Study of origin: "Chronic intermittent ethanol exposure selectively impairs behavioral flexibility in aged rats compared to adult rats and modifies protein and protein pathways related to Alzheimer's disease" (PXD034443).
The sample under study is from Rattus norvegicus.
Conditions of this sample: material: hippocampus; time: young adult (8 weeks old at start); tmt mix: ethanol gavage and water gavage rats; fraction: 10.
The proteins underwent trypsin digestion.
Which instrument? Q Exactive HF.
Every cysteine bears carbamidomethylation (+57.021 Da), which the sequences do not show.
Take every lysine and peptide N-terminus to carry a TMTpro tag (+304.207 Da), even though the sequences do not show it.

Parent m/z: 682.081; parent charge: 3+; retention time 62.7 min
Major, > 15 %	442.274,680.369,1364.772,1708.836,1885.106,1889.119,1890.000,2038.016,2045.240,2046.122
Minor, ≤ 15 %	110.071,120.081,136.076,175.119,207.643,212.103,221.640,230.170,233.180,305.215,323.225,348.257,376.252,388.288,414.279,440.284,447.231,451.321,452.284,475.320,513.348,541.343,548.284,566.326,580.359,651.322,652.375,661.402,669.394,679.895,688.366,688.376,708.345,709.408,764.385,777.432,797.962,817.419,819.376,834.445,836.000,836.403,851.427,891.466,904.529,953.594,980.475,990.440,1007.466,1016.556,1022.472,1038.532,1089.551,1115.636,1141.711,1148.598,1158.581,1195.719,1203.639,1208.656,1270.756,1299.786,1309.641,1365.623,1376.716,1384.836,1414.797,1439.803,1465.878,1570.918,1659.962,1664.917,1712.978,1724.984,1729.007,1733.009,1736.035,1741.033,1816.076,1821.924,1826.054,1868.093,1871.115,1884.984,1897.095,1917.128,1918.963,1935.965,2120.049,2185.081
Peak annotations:
451.321,y1
305.215,cleaved tag
376.252,b1
475.320,b2
580.359,y2
661.402,b3
709.408,y3
1141.711,y4
1270.756,y5
348.257,a1
Proposed peptide: AVWLEKEEK - 90%
Modifications: only the fixed ones; Calculated monoisotopic mass: 2043.2186 Da; Bond coverage: 8 of 8; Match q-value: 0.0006; Source protein: MAP7 domain-containing protein 1 (Map7d1, A0A8I5ZM56); Protein's organism: Rattus norvegicus